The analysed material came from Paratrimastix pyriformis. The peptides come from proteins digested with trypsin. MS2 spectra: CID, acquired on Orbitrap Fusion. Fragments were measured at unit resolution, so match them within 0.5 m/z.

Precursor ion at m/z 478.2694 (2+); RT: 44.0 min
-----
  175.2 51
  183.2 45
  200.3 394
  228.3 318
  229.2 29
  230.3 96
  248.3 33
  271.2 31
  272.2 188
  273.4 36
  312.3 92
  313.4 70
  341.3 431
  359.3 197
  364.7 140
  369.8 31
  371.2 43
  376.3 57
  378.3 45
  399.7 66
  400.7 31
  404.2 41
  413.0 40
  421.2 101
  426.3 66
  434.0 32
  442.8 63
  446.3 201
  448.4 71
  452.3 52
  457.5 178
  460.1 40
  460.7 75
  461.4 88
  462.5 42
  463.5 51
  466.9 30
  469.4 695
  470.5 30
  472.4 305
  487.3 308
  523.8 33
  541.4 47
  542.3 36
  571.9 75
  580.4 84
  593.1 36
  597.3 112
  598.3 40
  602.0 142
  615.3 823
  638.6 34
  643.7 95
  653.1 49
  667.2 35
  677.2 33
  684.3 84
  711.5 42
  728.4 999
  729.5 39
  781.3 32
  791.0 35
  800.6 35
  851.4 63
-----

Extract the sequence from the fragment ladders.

Precursor m/z 478.2694, charge 2+, neutral mass 954.524 Da.

y-ion ladder, read starting at the C-terminus, from H2O plus a proton (19.018):
y1 175.2: +156.2 = R
y2 272.2: +97.0 = P
y3 359.3: +87.1 = S
y4 487.3: +128.0 = Q
y5 615.3: +128.0 = Q
y6 728.4: +113.1 = L/I
MH+ minus the last y ion: 227.1 = a gap that could be A + R, or L/I + N, or Q + V

Beginning at a proton (1.007), read the b ions from the N-terminus:
b2 228.3: +227.3 = a gap that could be A + R, or L/I + N, or Q + V
b3 341.3: +113.0 = L/I
b5 597.3: +256.0 = tentatively Q + Q
b6 684.3: +87.0 = S
b7 781.3: +97.0 = P
Final b -> MH+ less water: 156.2 = R

The steps fix [227.3 Da]LQQSPR, where a mass stands for residues that they leave open. Leu and Ile weigh the same, so both are written L.

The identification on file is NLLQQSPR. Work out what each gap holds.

Gap 227.3 -> NL (227.127)
The peptide's calculated mass is 954.525 Da.

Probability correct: 99%
Annotation:
| m/z | ion |
|---|---|
| 175.2 | y1 |
| 200.3 | a2 |
| 228.3 | b2 |
| 272.2 | y2 |
| 341.3 | b3 |
| 359.3 | y3 |
| 364.7 | y6^2 |
| 421.2 | y7^2 |
| 452.3 | b4-17 |
| 469.4 | precursor-18^2 |
| 487.3 | y4 |
| 580.4 | b5-17 |
| 597.3 | b5 |
| 615.3 | y5 |
| 684.3 | b6 |
| 711.5 | y6-17 |
| 728.4 | y6 |
| 729.5 | y6 M+1 |
| 781.3 | b7 |